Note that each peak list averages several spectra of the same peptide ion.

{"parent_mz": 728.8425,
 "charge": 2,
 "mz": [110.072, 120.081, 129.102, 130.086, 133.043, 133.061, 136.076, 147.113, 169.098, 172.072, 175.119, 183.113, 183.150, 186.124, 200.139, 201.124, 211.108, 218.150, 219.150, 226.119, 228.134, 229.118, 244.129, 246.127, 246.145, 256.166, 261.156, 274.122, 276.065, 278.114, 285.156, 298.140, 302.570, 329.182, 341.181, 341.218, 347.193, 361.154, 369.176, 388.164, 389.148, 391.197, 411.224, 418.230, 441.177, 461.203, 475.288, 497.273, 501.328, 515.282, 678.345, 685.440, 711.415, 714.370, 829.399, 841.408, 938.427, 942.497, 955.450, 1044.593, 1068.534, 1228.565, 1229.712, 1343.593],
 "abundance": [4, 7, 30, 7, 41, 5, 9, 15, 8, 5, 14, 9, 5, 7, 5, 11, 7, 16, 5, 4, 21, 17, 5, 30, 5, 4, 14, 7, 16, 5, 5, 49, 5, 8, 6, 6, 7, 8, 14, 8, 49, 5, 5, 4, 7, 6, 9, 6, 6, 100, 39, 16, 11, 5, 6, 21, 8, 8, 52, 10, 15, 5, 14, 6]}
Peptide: IDC(cam)INYYPAEAK 0.99
Formula: C65H97N15O21S
Intensity explained: 77%
Order not fixed by the main ion series: none
Peak identities: 129.102 y1-H2O; 130.086 y1-NH3; 133.043 immonium C(cam); 136.076 immonium Y; 147.113 y1; 169.098 internal-PA; 200.139 y2-H2O; 201.124 a2; 211.108 b2-H2O; 218.150 y2; 219.150 y2 13C; 228.134 internal-IN; 229.118 b2; 246.127 internal-C(cam)I-CO; 274.122 internal-C(cam)I; 276.065 internal-DC(cam); 278.114 internal-NY; 298.140 internal-PAE; 329.182 y3-H2O; 347.193 y3; 361.154 a3; 369.176 internal-PAEA; 388.164 internal-C(cam)IN; 389.148 b3; 391.197 internal-INY; 418.230 y4; 441.177 internal-NYY; 461.203 internal-YPAE; 497.273 y5-H2O; 515.282 y5; 678.345 y6; 841.408 y7; 938.427 y8-NH3; 955.450 y8; 1068.534 y9; 1228.565 y10; 1343.593 y11

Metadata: Source organism: Escherichia coli. Ions fragmented via HCD.